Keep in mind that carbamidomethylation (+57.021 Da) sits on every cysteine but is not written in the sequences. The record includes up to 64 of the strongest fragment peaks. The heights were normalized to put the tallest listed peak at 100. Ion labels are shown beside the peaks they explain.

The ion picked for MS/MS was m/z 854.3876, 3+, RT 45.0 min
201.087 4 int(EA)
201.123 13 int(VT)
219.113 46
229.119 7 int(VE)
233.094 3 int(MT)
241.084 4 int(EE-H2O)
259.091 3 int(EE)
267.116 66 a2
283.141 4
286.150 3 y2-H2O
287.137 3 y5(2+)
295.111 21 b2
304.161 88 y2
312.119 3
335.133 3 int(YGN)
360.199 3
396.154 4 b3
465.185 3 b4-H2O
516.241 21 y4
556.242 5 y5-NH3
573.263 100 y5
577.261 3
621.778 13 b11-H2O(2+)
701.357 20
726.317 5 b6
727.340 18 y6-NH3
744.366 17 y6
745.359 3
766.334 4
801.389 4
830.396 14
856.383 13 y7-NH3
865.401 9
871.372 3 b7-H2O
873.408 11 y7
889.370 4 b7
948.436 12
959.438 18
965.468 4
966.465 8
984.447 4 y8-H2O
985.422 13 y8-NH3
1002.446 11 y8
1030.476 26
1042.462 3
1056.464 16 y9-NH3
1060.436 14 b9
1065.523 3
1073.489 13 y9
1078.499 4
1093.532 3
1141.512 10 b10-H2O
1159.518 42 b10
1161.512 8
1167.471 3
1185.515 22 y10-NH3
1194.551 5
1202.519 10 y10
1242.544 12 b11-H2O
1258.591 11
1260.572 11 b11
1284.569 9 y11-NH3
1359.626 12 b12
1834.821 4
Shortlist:
  YMTSDKYGNVTVEAEEK(+43.01)GPDER, probability 90%
Mods: carbamylation on K17 | Precursor error: +0.9 ppm | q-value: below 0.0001 | Source protein: Fascin (DPMN_023724, A0A9D4LMM8) | Location: 70-91 | Taxon: Dreissena polymorpha | Measured neutral mass: 2560.141 Da | Residues the ladder does not order: Y1-M2, S4-K6, G8-N9, P19-D20, E21-R22

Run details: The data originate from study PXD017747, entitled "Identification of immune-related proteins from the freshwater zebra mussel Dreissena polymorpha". The sample was taken from Dreissena polymorpha. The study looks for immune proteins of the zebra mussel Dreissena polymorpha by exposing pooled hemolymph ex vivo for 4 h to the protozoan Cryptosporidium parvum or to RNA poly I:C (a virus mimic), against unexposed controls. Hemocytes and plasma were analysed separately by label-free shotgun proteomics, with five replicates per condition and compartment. Protein digestion was performed with trypsin. The mass spectrometer used for acquisition was Q Exactive HF.